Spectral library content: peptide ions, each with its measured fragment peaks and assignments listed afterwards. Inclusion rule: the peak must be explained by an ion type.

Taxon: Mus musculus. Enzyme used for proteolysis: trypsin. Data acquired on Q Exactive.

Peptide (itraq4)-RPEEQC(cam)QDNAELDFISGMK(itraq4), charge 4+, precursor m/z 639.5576
<peaks>
120.081	57.4 <imm F>
145.109	6.0 <tag ion>
201.087	4.1 <int(AE)>
229.119	5.0 <int(LD)>
291.215	44.3 <y1>
301.212	4.7 <b1>
392.708	4.2 <b5²⁺>
422.256	20.1 <y2>
472.723	6.4 <b6²⁺>
479.278	43.5 <y3>
527.306	5.4 <b3>
536.753	9.2 <b7²⁺>
548.300	4.2 <y4-H2O>
566.310	100.0 <y4>
585.753	4.4 <b8-NH3²⁺>
594.266	37.2 <b8²⁺>
642.776	13.6 <b9-NH3²⁺>
651.288	57.5 <b9²⁺>
656.350	7.5 <b4>
678.295	7.9 <b10-NH3²⁺>
679.394	14.1 <y5>
686.806	44.6 <b10²⁺>
742.816	13.5 <b11-NH3²⁺>
751.328	39.8 <b11²⁺>
784.409	7.4 <b5>
807.870	6.1 <b12²⁺>
856.873	10.5 <b13-NH3²⁺>
865.383	42.8 <b13²⁺>
1072.504	4.2 <b7>
1187.525	8.6 <b8>
</peaks>
Confidence: very high

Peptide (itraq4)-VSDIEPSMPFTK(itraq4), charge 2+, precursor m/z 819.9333
<peaks>
120.081	18.4 <imm F>
145.108	60.8 <tag ion>
244.178	11.8 <b1>
291.215	73.9 <y1>
392.263	34.8 <y2>
446.237	100.0 <b3>
539.330	12.5 <y3>
559.320	18.6 <b4>
636.384	71.9 <y4>
688.365	25.3 <b5>
767.424	10.5 <y5>
951.509	22.7 <y7>
</peaks>
Confidence: very high

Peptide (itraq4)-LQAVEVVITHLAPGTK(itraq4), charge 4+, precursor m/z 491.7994
<peaks>
110.071	25.2 <imm H>
145.108	18.4 <tag ion>
239.114	17.8 <int(TH)>
251.150	13.1 <int(HL)>
273.672	16.4 <y4²⁺>
291.215	79.4 <y1>
352.198	24.7 <int(ITH)>
386.252	29.2 <b2>
392.263	47.1 <y2>
449.284	26.8 <y3>
457.289	87.4 <b3>
528.327	13.4 <y4-H2O>
546.337	100.0 <y4>
556.358	34.7 <b4>
600.349	14.0 <y5-NH3>
617.375	44.1 <y5>
685.401	55.8 <b5>
784.470	15.8 <b6>
</peaks>
Confidence: very high

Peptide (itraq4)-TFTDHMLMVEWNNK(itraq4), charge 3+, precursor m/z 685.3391
<peaks>
104.053	11.5 <imm M>
110.071	47.7 <imm H>
120.081	26.3 <imm F>
145.108	19.8 <tag ion>
159.092	17.9 <imm W>
246.157	7.5 <b1>
291.215	32.9 <y1>
373.683	100.0 <b5²⁺>
405.258	18.8 <y2>
439.203	42.0 <b6²⁺>
495.745	22.3 <b7²⁺>
502.274	7.3 <y3-NH3>
519.301	23.1 <y3>
609.300	87.4 <b4>
705.380	20.4 <y4>
718.365	10.6 <a5>
746.359	38.2 <b5>
834.424	16.1 <y5>
933.494	11.1 <y6>
1064.530	8.5 <y7>
</peaks>
Confidence: very high

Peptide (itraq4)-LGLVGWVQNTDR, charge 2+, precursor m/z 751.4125
<peaks>
145.108	48.6 <tag ion>
158.092	11.2 <y1-NH3>
159.092	14.0 <imm W>
175.119	87.3 <y1>
228.134	8.0 <int(VQ)>
230.198	14.2 <a1>
244.108	16.7 <int(GW)>
258.193	20.5 <b1>
273.119	7.6 <y2-NH3>
315.215	31.1 <b2>
343.176	15.3 <int(VGW)>
400.304	100.0 <a3>
428.299	95.5 <b3>
488.210	12.5 <y4-NH3>
499.373	12.4 <a4>
505.237	8.8 <y4>
527.368	22.8 <b4>
584.390	24.0 <b5>
616.268	10.4 <y5-NH3>
633.295	11.9 <y5>
732.364	17.3 <y6>
742.475	12.8 <a6>
770.469	9.1 <b6>
918.443	13.4 <y7>
975.465	73.3 <y8>
1074.533	43.4 <y9>
1187.616	8.0 <y10>
1244.639	48.4 <y11>
</peaks>
Confidence: very high

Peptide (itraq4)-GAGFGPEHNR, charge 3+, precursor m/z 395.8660
<peaks>
110.071	37.8 <imm H>
112.087	5.4 <imm R-NH3>
120.081	59.9 <imm F>
145.108	18.0 <tag ion>
158.092	11.9 <y1-NH3>
174.136	6.5 <a1>
175.119	54.6 <y1>
202.130	14.7 <b1>
213.614	11.5 <y3²⁺>
245.173	12.9 <a2>
249.098	17.3 <int(EH-H2O)>
252.109	9.7 <int(HN)>
267.109	10.9 <int(EH)>
272.135	18.2 <y2-NH3>
273.168	22.4 <b2>
289.162	26.9 <y2>
302.194	9.2 <a3>
330.189	100.0 <b3>
409.194	11.9 <y3-NH3>
426.221	48.4 <y3>
449.263	51.3 <a4>
477.258	33.0 <b4>
534.280	40.7 <b5>
537.253	19.7 <y4-H2O>
555.263	33.3 <y4>
652.316	10.6 <y5>
709.338	7.1 <y6>
</peaks>
Confidence: very high